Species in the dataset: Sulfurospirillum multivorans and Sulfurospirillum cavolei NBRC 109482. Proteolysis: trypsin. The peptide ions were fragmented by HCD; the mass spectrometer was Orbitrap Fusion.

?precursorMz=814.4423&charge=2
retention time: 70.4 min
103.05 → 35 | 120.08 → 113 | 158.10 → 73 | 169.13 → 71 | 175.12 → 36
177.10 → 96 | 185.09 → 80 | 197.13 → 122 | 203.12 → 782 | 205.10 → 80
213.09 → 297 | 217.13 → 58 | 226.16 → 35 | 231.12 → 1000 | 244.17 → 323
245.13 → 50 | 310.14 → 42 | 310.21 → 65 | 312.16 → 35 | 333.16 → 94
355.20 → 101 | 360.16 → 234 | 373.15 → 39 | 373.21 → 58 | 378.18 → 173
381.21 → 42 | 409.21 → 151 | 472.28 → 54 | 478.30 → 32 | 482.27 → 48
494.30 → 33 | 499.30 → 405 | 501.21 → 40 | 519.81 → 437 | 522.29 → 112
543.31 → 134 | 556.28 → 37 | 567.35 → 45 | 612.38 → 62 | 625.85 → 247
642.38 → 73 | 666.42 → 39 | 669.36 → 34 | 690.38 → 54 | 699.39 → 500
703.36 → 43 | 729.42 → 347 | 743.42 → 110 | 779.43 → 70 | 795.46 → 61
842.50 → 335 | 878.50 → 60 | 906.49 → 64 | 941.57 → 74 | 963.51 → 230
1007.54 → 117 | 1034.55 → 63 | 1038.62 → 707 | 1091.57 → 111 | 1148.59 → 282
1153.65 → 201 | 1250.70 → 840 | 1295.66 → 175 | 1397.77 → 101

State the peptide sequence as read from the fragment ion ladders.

At charge 2+, a precursor m/z of 814.4423 gives a neutral mass of 1626.870 Da.

y ions read from the C-terminal end; the starting point is water plus a proton (19.018):
y2 244.17: +225.15 = perhaps K + P (order unknown)
y3 373.21: +129.04 = E
y4 472.28: +99.07 = V
y5 543.31: +71.03 = A
y6 642.38: +99.07 = V
y7 729.42: +87.04 = S
y8 842.50: +113.08 = L/I
y9 941.57: +99.07 = V
y10 1038.62: +97.05 = P
y11 1153.65: +115.03 = D
y12 1250.70: +97.05 = P
y13 1397.77: +147.07 = F
From: last y ion; to: whole peptide (MH+); difference: 230.11 = perhaps E + T, or M + V (order unknown)

b series read N-terminus first; origin at a proton (1.007):
b2 231.12: +230.11 = perhaps M + V (order unknown)
b3 378.18: +147.06 = F

Combined: <gap 230.11>FPDPVLSVAVE<gap 225.15>. These steps give only the mass of each gap. L is written for L/I.

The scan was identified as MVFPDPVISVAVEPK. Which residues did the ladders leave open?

MV weighs 230.109, for the gap of 230.11.
PK weighs 225.148, for the gap of 225.15.
Total: 1626.869 Da calculated, 1626.870 Da from the precursor.

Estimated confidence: high, 99%
Matched peaks: [(231.12, "b(2)"), (1250.70, "y(12)"), (203.12, "a(2)"), (1038.62, "y(10)"), (699.39, "y(13)++"), (519.81, "y(10)++"), (729.42, "y(7)"), (842.50, "y(8)"), (244.17, "y(2)"), (213.09, "internal-PD"), (625.85, "y(12)++"), (360.16, "internal-FPD"), (1153.65, "y(11)"), (378.18, "b(3)"), (409.21, "internal-PDPV"), (543.31, "y(5)"), (197.13, "internal-PV"), (120.08, "F immonium"), (522.29, "internal-PDPVI"), (1397.77, "y(13)"), (355.20, "y(3)-H2O"), (185.09, "internal-PD-CO"), (941.57, "y(9)"), (642.38, "y(6)"), (169.13, "internal-PV-CO"), (310.21, "internal-PVI"), (373.21, "y(3)"), (217.13, "internal-FP-CO"), (690.38, "y(13)-H2O++"), (472.28, "y(4)"), (245.13, "internal-FP"), (567.35, "internal-PVISVA"), (310.14, "internal-PDP"), (312.16, "internal-DPV"), (226.16, "y(2)-H2O")]
Probable co-eluting peptide: GFQFGGAGYMIPNIR/2 at m/z 814.41, with y(1) 175.12, b(2) 205.10, b(3) 333.16, y(4) 499.30, y(5) 612.38, y(6) 743.42, y(7) 906.49, y(8) 963.51, y(9) 1034.55, y(10) 1091.57, y(11) 1148.59, y(12) 1295.66